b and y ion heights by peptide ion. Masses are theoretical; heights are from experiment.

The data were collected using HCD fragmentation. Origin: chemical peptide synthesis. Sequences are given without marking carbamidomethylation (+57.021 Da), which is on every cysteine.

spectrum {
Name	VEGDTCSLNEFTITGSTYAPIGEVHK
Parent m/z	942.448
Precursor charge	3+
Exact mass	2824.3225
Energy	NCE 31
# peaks
147.113 17 = y1
229.118 69 = b2
284.172 54 = y2
286.140 12 = b3
383.240 23 = y3
390.224 20 = y7^2+
401.167 22 = b4
425.743 4 = y8^2+
502.214 11 = b5
507.274 15 = y9^2+
569.304 44 = y5
629.825 3 = y12^2+
662.245 10 = b6
680.349 10 = y13^2+
682.388 10 = y6
779.441 100 = y7
850.478 37 = y8
862.361 15 = b8
925.470 8 = y17^2+
976.404 10 = b9
1013.541 42 = y9
1105.447 15 = b10
1114.589 12 = y10
1201.621 13 = y11
1258.643 45 = y12
1270.602 2 = y23^2+
1359.690 36 = y13
1466.647 4 = b13
1472.774 9 = y14
1573.822 5 = y15
1963.976 3 = y18
}

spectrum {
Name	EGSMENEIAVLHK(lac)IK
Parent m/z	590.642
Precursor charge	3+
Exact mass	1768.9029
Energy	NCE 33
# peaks
147.113 100 = y1
187.071 3 = b2
260.197 16 = y2
274.103 10 = b3
405.266 3 = y6^2+
440.784 6 = y7^2+
460.313 9 = y3
597.372 17 = y4
618.869 6 = y10^2+
683.390 4 = y11^2+
710.456 17 = y5
809.524 13 = y6
812.406 8 = b14^2+
880.561 26 = y7
993.646 9 = y8
1122.688 4 = y9
}

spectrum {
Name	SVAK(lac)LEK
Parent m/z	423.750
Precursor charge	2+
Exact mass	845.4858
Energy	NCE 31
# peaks
147.113 13 = y1
187.108 35 = b2
258.145 14 = b3
276.155 8 = y2
286.176 1 = b5^2+
330.700 4 = y5^2+
380.234 2 = y6^2+
389.239 16 = y3
458.261 2 = b4
571.345 2 = b5
589.356 13 = y4
660.393 100 = y5
759.461 3 = y6
}

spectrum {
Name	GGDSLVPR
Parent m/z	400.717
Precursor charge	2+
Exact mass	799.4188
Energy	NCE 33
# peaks
115.050 28 = b2
175.119 84 = y1
230.077 20 = b3
272.172 100 = y2
317.109 9 = b4
371.240 96 = y3
430.193 2 = b5
484.324 66 = y4
571.356 62 = y5
686.383 18 = y6
}

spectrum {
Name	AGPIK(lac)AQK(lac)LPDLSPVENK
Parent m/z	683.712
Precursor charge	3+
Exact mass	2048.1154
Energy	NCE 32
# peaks
129.066 2 = b2
147.113 28 = y1
226.119 14 = b3
261.156 20 = y2
293.663 7 = y5^2+
337.179 8 = y6^2+
339.203 13 = b4
390.198 9 = y3
451.235 1 = y8^2+
469.769 28 = b8^2+
499.761 35 = y9^2+
526.311 4 = b9^2+
539.319 21 = b5
586.320 49 = y5
610.356 22 = b6
632.351 6 = b11^2+
673.352 31 = y6
720.391 2 = y12^2+
732.409 1 = b13^2+
738.414 28 = b7
786.436 25 = y7
901.463 19 = y8
938.531 29 = b8
998.515 100 = y9
1051.615 18 = b9
1111.599 6 = y10
1263.694 1 = b11
}

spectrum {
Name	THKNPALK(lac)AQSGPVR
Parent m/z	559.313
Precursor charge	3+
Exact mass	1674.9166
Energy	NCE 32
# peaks
175.119 25 = y1
184.108 1 = b3^2+
186.124 5 = y3^2+
214.634 2 = y4^2+
239.114 17 = b2
241.130 4 = b4^2+
258.150 2 = y5^2+
274.187 1 = y2
322.180 2 = y6^2+
325.174 29 = b6^2+
357.698 2 = y7^2+
367.209 10 = b3
371.240 14 = y3
381.716 10 = b7^2+
428.262 21 = y4
457.756 3 = y8^2+
481.252 18 = b4
481.775 27 = b8^2+
514.298 1 = y9^2+
515.294 71 = y5
517.293 24 = b9^2+
578.305 3 = b5
581.322 5 = b10^2+
598.343 3 = y11^2+
643.352 69 = y6
649.342 20 = b6
714.389 100 = y7
719.412 4 = y13^2+
762.426 12 = b7
914.505 50 = y8
962.542 3 = b8
1027.589 20 = y9
1033.579 2 = b9
1305.691 1 = b12
}

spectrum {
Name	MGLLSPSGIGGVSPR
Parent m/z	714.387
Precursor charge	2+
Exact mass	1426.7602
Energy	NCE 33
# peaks
175.119 40 = y1
189.069 18 = b2
272.172 5 = y2
302.153 32 = b3
343.203 5 = y7^2+
359.204 4 = y3
463.756 12 = y10^2+
572.315 19 = y6
742.421 8 = y8
829.453 10 = y9
926.505 100 = y10
1013.537 61 = y11
1126.621 14 = y12
}

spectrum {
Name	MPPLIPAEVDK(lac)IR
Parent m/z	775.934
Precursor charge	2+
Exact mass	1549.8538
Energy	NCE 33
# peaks
175.119 12 = y1
229.101 6 = b2
288.203 2 = y2
326.153 11 = b3
439.237 15 = b4
488.319 8 = y3
500.277 4 = y8^2+
552.321 12 = b5
603.346 1 = y4
702.414 4 = y5
710.414 17 = y12^2+
831.457 2 = y6
902.494 4 = y7
999.547 100 = y8
1112.631 10 = y9
1225.715 4 = y10
1322.768 46 = y11
1419.821 2 = y12
}

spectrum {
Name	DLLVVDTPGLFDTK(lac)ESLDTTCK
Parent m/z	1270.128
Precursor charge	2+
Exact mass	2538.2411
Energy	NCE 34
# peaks
229.118 87 = b2
342.202 100 = b3
441.271 34 = b4
540.339 6 = b5
756.414 5 = b7
}

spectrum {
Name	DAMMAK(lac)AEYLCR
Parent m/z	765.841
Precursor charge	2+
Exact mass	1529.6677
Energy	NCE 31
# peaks
175.119 82 = y1
187.071 48 = b2
318.112 100 = b3
335.150 1 = y2
449.152 16 = b4
460.696 1 = b8^2+
520.189 22 = b5
541.769 4 = y8^2+
607.289 1 = y9^2+
611.297 1 = y4
672.809 7 = y10^2+
720.305 5 = b6
791.343 5 = b7
920.385 1 = b8
1083.448 1 = b9
1196.533 1 = b10
}

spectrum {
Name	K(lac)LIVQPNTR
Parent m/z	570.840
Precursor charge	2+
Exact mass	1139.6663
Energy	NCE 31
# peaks
175.119 25 = y1
244.135 2 = y4^2+
276.167 3 = y2
308.164 2 = y5^2+
314.207 54 = b2
427.292 43 = b3
487.262 44 = y4
526.360 6 = b4
615.321 36 = y5
654.419 1 = b5
714.389 64 = y6
827.473 100 = y7
940.557 17 = y8
}